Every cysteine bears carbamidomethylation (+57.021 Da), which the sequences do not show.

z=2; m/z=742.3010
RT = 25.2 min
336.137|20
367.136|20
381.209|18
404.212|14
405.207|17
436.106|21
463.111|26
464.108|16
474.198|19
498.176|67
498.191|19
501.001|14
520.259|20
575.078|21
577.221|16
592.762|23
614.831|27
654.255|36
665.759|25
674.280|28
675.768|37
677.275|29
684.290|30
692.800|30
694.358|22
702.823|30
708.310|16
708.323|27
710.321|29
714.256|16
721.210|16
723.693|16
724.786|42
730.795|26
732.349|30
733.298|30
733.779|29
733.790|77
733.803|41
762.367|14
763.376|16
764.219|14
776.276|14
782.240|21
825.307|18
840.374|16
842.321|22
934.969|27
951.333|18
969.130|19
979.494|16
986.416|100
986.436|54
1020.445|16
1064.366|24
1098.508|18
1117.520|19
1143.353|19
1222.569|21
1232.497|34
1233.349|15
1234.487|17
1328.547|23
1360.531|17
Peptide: HNDMPIY(ph)EAADK
Estimated probability: 99%
Mods: phosphorylation on Y7
Elemental formula: C60H91N16O24PS
Theoretical neutral mass: 1482.5850 Da
Error: +1.6 ppm
Matched intensity: 29%
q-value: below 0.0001
From protein: E3 ubiquitin-protein ligase UBR4 (UBR4, Q5T4S7)
Residues whose order the peaks leave open: H1-N2, P5-I6, A9-K12
Annotation:
986.416 y8
733.790 precursor-NH3^2+
498.176 b4
733.803 precursor-H2O^2+ M+1
1232.497 y10
733.298 precursor-H2O^2+
1328.547 y11-H2O
367.136 b3
951.333 b7
708.310 b6
577.221 b5-H2O
776.276 y6
404.212 y4

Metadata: Sample source (organism): Homo sapiens. The sample: strain: HEK293T; material: cell lysate; extract: TiO2 phosphopeptide enrichment. enzyme=trypsin.